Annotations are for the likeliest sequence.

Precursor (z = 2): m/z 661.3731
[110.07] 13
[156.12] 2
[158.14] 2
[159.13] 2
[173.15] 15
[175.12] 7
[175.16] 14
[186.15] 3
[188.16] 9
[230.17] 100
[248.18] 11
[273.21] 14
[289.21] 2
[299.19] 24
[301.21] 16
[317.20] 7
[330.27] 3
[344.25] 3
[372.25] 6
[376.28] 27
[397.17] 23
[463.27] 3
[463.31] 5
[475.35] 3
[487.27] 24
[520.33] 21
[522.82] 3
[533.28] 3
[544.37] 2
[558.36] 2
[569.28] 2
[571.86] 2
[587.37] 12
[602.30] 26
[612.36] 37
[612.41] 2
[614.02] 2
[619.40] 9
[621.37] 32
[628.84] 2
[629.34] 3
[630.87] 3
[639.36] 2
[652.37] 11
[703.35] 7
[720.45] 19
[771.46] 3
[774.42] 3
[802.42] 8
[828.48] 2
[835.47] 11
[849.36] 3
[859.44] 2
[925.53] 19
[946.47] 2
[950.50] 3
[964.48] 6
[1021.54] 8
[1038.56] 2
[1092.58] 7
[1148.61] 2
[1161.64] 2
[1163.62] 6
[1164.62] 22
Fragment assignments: y1 +K[TMT6plex] (376.28) | y2 +S (463.31) | y3 +G (520.33) | y4 +V (619.40) | y5 +T (720.45) | y6 +D (835.47) | y7 +D (950.50) | y8 +A (1021.54) | b1 +[TMT6plex]-A (301.21) | b2 +A (372.25) | b3 +D (487.27) | b4 +D (602.30) | b5 +T (703.35) | b6 +V (802.42) | b7 +G (859.44) | b8 +S (946.47) | a1 (273.21) | a2 (344.25) | a6 (774.42) | precursor-H2O²⁺ (652.37) | whole tag (230.17)
Call: [TMT6plex]-AADDTVGSK[TMT6plex] (prob. 99%)
Mass error: +1.9 ppm; Explained intensity: 50%; Backbone bonds with an ion: 8 of 8; Protein's organism: Oreochromis niloticus; Observed mass: 1320.732 Da; Order not shown by the fragments: none

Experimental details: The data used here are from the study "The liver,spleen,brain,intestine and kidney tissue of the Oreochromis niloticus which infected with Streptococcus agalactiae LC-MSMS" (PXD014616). Species sampled: Oreochromis niloticus niloticus. The sample: fraction: 5. For digestion, trypsin was used. Which instrument and fragmentation? Q Exactive and HCD.